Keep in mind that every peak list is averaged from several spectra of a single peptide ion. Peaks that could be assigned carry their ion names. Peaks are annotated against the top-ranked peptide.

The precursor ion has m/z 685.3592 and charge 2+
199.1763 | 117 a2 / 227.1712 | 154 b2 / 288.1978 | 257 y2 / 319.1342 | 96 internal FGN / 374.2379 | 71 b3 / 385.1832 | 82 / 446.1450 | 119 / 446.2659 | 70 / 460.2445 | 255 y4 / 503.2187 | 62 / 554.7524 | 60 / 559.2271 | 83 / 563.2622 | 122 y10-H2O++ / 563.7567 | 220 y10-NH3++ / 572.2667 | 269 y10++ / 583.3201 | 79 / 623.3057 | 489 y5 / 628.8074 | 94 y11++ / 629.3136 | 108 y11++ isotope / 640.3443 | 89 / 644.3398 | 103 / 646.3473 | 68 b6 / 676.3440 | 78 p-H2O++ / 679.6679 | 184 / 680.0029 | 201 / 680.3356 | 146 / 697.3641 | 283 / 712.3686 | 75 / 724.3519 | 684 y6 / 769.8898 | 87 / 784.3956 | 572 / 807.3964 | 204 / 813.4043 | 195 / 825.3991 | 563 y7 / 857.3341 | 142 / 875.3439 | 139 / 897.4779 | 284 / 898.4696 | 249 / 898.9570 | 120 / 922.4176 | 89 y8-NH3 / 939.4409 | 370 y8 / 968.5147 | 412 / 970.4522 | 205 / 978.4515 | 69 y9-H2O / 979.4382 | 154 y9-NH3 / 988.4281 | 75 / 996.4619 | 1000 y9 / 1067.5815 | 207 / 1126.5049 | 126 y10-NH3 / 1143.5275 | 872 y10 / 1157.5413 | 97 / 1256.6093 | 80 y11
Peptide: LLFGNTTYGDLR
Confidence in the match: 55%
Next best: LIFGNTTYGDLR (40%)

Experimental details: Sampled organism(s): Zea mays. The data were collected using CID fragmentation.